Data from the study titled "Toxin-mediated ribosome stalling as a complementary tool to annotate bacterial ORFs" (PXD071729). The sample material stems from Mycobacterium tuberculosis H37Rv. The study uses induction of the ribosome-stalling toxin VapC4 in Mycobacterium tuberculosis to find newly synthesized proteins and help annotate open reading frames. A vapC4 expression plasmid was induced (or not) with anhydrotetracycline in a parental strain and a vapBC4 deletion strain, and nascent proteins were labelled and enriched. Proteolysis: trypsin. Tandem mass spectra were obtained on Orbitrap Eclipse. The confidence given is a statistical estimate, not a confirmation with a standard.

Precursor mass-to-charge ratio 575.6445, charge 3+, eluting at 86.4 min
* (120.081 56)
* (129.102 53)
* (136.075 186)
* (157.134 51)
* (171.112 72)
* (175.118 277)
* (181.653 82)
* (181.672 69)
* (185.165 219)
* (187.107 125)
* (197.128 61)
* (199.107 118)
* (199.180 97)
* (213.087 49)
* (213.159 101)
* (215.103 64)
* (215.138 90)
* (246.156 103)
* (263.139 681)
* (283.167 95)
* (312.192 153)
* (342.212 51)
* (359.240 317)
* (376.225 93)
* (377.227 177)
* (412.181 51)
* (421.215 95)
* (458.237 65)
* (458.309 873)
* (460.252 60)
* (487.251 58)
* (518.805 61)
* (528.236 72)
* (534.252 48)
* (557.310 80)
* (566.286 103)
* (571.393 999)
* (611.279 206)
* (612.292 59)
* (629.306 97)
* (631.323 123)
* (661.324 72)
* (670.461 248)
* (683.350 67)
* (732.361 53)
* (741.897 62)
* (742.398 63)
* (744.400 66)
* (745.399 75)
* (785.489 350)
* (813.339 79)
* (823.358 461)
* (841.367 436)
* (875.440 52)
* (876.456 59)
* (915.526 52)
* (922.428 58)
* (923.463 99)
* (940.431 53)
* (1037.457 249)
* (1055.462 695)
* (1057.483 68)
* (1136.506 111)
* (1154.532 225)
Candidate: ELDRDPDVDVIVLAR (99%)
Formula: C74H125N21O26 | Monoisotopic mass: 1723.9105 Da | Precursor error: +0.7 ppm | Explained intensity: 63% | Protein: Exodeoxyribonuclease 7 large subunit (xseA, P9WF31) | Residues: 193-207 | Organism: Mycobacterium tuberculosis | Measured neutral mass: 1723.912 Da
Ions assigned: y(1)+ at 175.118; int(VI-CO) at 185.165; int(DV-CO) at 187.107; int(DP) at 213.087; int(VI) at 213.159; int(DV) at 215.103; a(2)+ at 215.138; y(2)+ at 246.156; y(3)-NH3+ at 342.212; y(3)+ at 359.240; b(7)-H2O++ at 412.181; y(4)+ at 458.309; b(9)++ at 528.236; y(5)+ at 571.393; b(5)-H2O+ at 611.279; y(6)+ at 670.461; y(13)++ at 741.897; y(13)++ M+1 at 742.398; y(7)+ at 785.489; b(7)-H2O+ at 823.358; b(7)+ at 841.367; b(8)-H2O+ at 922.428; b(8)+ at 940.431; b(9)-H2O+ at 1037.457; b(9)+ at 1055.462; b(10)+ at 1154.532